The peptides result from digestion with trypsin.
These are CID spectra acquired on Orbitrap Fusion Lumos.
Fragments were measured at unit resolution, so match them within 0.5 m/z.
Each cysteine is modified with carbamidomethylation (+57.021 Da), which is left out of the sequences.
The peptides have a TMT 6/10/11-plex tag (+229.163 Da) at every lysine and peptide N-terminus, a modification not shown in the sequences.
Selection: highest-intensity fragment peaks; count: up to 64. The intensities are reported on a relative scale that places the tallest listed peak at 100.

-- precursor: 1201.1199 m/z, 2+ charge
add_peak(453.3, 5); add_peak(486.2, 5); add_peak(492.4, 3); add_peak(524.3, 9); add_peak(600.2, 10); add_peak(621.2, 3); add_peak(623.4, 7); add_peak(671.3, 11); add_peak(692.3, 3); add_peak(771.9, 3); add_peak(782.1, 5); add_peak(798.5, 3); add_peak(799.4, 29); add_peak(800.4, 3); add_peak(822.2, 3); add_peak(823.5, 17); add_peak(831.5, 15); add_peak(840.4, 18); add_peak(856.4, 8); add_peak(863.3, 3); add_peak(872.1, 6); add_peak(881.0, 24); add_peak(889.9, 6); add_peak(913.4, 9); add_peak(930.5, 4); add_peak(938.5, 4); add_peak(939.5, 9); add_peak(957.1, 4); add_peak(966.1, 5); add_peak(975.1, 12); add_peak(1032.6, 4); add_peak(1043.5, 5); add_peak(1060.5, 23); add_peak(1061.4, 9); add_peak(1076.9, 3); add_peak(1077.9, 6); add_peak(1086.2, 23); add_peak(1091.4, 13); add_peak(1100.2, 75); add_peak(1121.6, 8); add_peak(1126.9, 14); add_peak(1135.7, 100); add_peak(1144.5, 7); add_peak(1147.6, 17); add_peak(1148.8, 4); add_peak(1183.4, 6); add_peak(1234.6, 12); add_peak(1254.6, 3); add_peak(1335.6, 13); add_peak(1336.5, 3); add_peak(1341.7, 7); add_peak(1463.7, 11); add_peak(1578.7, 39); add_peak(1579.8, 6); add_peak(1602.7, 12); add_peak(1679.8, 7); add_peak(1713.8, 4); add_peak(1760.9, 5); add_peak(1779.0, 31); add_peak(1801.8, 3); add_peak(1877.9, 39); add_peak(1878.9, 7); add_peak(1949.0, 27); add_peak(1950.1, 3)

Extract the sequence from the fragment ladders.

The precursor at m/z 1201.1199, charge 2+, has a neutral mass of 2400.225 Da.

In the y series, reading runs from the C-terminus and begins at water plus a proton (19.018):
y(n) 453.3: +434.3 = an open gap
y(n) 524.3: +71.0 = A
y(n) 623.4: +99.1 = V
y(n) 823.5: +200.1 = possibly A + E, or L/I + S, or T + V
y(n) 938.5: +115.0 = D
y(n) 1254.6: +316.1 = possibly C(+57.02) + R
y(n) 1341.7: +87.1 = S
y(n) 1602.7: +261.0 = possibly C(+57.02) + T, or F + N, or M(+15.99) + N
y(n) 1801.8: +199.1 = possibly A + Q
From the end of the y ladder to the whole peptide (MH+): 599.4 = an open gap

b ions: N-terminus first, starting mass one proton (1.007):
b2 486.2: +485.2 = a gap consistent with Q + Q, after taking off the terminal +229.16
b3 600.2: +114.0 = N
b4 671.3: +71.1 = A
b5 799.4: +128.1 = Q
b6 856.4: +57.0 = G
b7 913.4: +57.0 = G
b8 1060.5: +147.1 = F
b9 1147.6: +87.1 = S
b10 1234.6: +87.0 = S
b11 1335.6: +101.0 = T
b12 1463.7: +128.1 = Q
b13 1578.7: +115.0 = D
b14 1679.8: +101.1 = T
b15 1779.0: +99.2 = V
b16 1877.9: +98.9 = V
b17 1949.0: +71.1 = A
MH+ minus water minus the last b ion: 434.2 = an open gap

The steps fix [485.2]NAQGGFSSTQDTVVA[434.3], where a mass stands for residues that they leave open.

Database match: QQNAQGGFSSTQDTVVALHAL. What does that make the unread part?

485.2 Da is [TMT6plex]-QQ, whose residues add up to 485.280.
434.3 Da is LHAL, whose residues add up to 434.264.
Whole peptide: calculated 2400.224 Da, measured 2400.225.

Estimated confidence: 99%
Peak labels:
453.3 → y4
524.3 → y5
623.4 → y6
823.5 → y8
938.5 → y9
1254.6 → y12
1341.7 → y13
1602.7 → y16
1801.8 → y18
486.2 → b2
600.2 → b3
671.3 → b4
799.4 → b5
856.4 → b6
913.4 → b7
1060.5 → b8
1147.6 → b9
1234.6 → b10
1335.6 → b11
1463.7 → b12
1578.7 → b13
1679.8 → b14
1779.0 → b15
1877.9 → b16
1949.0 → b17
1100.2 → b19^2
1135.7 → b20^2
1713.8 → y17-NH3
1043.5 → b8-NH3
1760.9 → b15-H2O
1032.6 → a8
800.4 → b5 M+1
1061.4 → b8 M+1
1148.8 → b9 M+1
1336.5 → b11 M+1
1579.8 → b13 M+1
1878.9 → b16 M+1
1950.1 → b17 M+1